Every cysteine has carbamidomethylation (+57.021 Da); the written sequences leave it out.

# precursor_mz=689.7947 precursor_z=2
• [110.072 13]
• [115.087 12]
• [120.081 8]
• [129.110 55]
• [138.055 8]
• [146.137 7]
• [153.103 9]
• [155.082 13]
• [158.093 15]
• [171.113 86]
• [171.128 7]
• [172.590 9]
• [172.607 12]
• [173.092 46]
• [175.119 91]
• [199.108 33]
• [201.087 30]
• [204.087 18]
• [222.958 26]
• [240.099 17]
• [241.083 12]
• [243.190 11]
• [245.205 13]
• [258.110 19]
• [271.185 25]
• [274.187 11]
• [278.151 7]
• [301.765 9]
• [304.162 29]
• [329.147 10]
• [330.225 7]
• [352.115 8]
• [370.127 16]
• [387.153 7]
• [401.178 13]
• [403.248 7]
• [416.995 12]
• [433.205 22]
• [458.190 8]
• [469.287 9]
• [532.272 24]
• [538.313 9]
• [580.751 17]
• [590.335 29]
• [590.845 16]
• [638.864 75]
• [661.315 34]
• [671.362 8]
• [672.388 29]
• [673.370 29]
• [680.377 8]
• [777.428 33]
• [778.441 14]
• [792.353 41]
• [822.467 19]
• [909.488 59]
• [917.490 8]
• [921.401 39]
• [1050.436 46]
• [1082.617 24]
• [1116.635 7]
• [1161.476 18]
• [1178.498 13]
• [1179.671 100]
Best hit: AEQEEMEVEER
Estimated confidence: very strong, 99%
Elemental formula: C54H87N15O25S
Calculated mass: 1377.5718 Da
Precursor error: +2.2 ppm
Matched intensity: 33%
Backbone bonds with an ion: 9 of 10
Protein: Phosphatidylinositol 5-phosphate 4-kinase type-2 beta (PIP4K2B, P78356)
Protein positions: 291-301
Taxon: Homo sapiens
Measured neutral mass: 1377.575 Da
Order not fixed by the main ion series: A1-E2
Matched peaks: 158.093: y1-NH3, 173.092: a2, 175.119: y1, 201.087: b2, 304.162: y2, 329.147: b3, 387.153: internal EQE, 433.205: y3, 458.190: b4, 532.272: y4, 580.751: y9-H2O++, 661.315: y5, 792.353: y6, 921.401: y7, 1050.436: y8, 1161.476: y9-NH3, 1178.498: y9

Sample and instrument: Species sampled: Homo sapiens. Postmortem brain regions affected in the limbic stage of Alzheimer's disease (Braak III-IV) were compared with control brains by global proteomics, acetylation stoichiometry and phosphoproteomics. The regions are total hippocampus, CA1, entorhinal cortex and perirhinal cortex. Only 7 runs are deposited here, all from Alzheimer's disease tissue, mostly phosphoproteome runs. Sample conditions: material: brain tissue, entorhinal cortex; clinical group: Alzheimer's disease (Braak stage III-IV); extract: NAS-d3 chemical acetylation, unenriched peptides (global proteome and acetylome). Protease for the digest: trypsin. Recorded with HCD fragmentation (instrument: Q Exactive HF).